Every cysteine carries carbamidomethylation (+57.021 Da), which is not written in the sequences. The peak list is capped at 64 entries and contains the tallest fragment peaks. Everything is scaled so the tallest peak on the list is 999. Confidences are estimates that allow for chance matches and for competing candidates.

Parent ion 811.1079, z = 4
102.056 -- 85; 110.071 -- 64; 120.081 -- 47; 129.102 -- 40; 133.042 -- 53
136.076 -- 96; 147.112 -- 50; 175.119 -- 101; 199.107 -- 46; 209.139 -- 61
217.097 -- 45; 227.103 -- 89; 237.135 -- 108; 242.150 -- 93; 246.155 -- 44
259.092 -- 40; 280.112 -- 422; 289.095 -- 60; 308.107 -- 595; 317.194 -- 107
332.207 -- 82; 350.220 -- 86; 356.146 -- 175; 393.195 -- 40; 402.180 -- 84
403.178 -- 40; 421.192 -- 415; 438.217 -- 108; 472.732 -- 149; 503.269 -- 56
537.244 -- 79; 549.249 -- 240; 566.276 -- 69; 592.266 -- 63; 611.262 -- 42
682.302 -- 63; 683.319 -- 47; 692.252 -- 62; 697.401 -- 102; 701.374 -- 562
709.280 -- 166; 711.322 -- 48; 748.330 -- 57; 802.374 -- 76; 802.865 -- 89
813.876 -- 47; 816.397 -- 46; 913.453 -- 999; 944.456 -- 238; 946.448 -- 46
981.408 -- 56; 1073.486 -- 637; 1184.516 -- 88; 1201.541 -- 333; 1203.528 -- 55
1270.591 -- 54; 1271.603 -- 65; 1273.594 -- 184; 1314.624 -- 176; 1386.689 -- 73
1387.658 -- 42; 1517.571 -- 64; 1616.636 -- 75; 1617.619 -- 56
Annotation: 102.056 = a(1); 110.071 = imm. H; 129.102 = y(1)-H2O; 136.076 = imm. Y; 147.112 = y(1); 472.732 = y(8)(2+); 748.330 = y(6); 944.456 = y(8); 981.408 = b(8); 1270.591 = y(12); 1271.603 = y(12)+i; 1517.571 = b(12); 1616.636 = b(13)
Candidate: ELDEHELDYDEEVPEEPSAAPVEEDVEK
Estimated probability: 60%
Also possible: none found

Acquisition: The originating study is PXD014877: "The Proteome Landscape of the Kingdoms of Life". For digestion, trypsin was used. Spectra were recorded on Q Exactive using HCD fragmentation.